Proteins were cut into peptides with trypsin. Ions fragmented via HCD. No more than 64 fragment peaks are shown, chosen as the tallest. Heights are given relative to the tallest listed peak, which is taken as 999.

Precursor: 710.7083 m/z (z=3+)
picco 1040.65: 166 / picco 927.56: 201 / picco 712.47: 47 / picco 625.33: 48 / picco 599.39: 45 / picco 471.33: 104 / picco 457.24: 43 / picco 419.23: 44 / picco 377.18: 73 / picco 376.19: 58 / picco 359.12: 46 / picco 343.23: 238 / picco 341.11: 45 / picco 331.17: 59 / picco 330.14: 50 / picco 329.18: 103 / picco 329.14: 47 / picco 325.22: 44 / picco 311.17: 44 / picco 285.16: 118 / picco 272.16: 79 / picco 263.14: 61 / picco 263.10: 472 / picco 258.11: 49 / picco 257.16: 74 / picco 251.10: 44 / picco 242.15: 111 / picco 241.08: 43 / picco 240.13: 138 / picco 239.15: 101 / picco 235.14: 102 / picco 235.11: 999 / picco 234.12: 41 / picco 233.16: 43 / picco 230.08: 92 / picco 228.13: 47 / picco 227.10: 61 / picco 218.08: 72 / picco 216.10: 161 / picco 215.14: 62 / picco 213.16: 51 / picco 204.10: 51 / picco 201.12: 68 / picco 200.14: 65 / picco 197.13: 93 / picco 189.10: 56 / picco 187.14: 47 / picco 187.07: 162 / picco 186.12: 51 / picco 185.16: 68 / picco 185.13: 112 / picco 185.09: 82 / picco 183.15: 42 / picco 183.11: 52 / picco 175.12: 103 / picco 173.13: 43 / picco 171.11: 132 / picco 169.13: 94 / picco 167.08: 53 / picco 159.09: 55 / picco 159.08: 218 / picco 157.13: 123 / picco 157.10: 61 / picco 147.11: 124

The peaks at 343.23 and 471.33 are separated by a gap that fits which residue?
Between the peaks lies a gap of 128.10, matching lysine (K), for which the residue mass is 128.09.

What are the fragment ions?
y1 +K 147.11, y3 +PV 343.23, y4 +K 471.33, y5 +Q 599.39, y6 +I 712.47, y8 +SQ 927.56, y9 +I 1040.65, b2 +N(+0.98)F 263.10, b3 +L 376.19, y3-H2O 325.22, a2 235.11, int(LAG) 242.15, int(AGE) 258.11, int(ISQ-H2O) 311.17, int(DNV) 329.14, int(ISQ) 329.18, int(EDN-H2O) 341.11, int(EDN) 359.12, int(SQIQ) 457.24

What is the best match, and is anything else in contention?
1) N(+0.98)FLAGEEDNVISQIQKPVK: 0.98

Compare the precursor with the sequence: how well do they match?
With a calculated m/z of 710.7074, the error comes to +1.2 ppm.

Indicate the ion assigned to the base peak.
The peak at m/z 235.11 is the ion a2, which here means the first 2 residues (NF), charge 1+, minus CO.

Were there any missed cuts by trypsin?
Count: 0.

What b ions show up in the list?
b2 and b3.